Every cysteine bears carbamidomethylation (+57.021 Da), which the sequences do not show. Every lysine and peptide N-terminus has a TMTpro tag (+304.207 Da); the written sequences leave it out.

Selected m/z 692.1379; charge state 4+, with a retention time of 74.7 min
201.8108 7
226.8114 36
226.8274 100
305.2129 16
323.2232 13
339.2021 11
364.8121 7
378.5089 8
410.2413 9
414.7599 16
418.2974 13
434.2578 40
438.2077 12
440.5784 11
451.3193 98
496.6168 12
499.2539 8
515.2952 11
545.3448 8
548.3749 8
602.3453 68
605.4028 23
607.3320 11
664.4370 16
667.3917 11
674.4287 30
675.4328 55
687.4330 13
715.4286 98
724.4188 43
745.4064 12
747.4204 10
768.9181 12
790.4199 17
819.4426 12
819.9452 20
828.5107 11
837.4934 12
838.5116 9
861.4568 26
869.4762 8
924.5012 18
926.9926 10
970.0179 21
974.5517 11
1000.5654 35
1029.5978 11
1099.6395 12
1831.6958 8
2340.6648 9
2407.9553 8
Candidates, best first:
  EPALLSGGVTVSGGHVYIGSEK: 99%
Modifications: only the fixed ones | Backbone bonds with an ion: 13 of 21 | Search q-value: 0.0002 | Measured neutral mass: 2764.522 Da
Fragment matches:
* 305.2129 = tag ion
* 410.2413 = y5-H2O++
* 434.2578 = b1
* 451.3193 = y1
* 602.3453 = b3
* 667.3917 = y3
* 687.4330 = a4
* 715.4286 = b4
* 724.4188 = y4
* 768.9181 = y12++
* 819.4426 = y13++
* 819.9452 = y13++ 13C
* 828.5107 = b5
* 837.4934 = y5
* 1000.5654 = y6
* 1029.5978 = b8
* 1099.6395 = y7

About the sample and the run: Enzyme: trypsin. Spectra from Orbitrap Fusion Lumos.